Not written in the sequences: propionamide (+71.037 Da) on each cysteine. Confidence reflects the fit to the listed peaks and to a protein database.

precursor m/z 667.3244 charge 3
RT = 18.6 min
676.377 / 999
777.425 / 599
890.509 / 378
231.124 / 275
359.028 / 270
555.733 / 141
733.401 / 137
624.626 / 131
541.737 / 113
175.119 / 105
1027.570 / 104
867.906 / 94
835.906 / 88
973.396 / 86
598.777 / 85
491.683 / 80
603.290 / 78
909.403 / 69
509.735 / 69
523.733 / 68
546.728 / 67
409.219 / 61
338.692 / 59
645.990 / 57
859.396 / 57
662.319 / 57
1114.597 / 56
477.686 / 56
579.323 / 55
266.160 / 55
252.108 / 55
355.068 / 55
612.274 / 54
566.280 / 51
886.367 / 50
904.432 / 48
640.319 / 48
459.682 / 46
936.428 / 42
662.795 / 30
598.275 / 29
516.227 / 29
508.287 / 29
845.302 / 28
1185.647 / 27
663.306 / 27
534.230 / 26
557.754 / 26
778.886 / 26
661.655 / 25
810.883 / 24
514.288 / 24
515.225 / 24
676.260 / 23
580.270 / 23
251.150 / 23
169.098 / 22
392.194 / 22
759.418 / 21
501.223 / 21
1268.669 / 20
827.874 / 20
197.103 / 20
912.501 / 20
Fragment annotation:
- y1 +R, 175.119
- y3 +YA, 409.219
- y4 +V, 508.287
- y5 +A, 579.323
- y6 +P, 676.377
- y6(2+), 338.692
- y7 +T, 777.425
- y8 +L, 890.509
- y9 +H, 1027.570
- y9(2+), 514.288
- y10 +S, 1114.597
- y11 +A, 1185.647
- y14(2+) +NCM[Oxidation], 810.883
- y15(2+) +N, 867.906
- y16(2+) +H, 936.428
- y16(3+), 624.626
- b2 +KH, 266.160
- b7, 886.367
- b8 +S, 973.396
- b9(2+) +H, 555.733
- b10(2+) +L, 612.274
- b11(2+) +T, 662.795
- y3-NH3, 392.194
- y7-H2O, 759.418
- y12-CH4SO, 1268.669
- y14-CH4SO(2+), 778.886
- y15-CH4SO(2+), 835.906
- y15-NH3(2+), 859.396
- y16-CH4SO(2+), 904.432
- b8-CH4SO, 909.403
- b9-H2O(2+), 546.728
- precursor-CH4SO(3+), 645.990
- internal PA, 169.098
- internal HL, 251.150
- internal HN, 252.108
Match: KHNNCM[Oxidation]ASHLTPAVYAR (99%)
Chemical formula: C84H134N28O25S2
Calculated monoisotopic mass: 1998.9516 Da
Precursor mass error: -0.1 ppm
Bonds covered: 13 of 16
Stretches of unproven order: N4-M6, Y15-A16

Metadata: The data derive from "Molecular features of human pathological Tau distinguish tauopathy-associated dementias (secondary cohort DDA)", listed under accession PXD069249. The sample was obtained from Homo sapiens. Enzyme used for proteolysis: trypsin. Peptides were fragmented with HCD and the spectra were recorded on Q Exactive HF.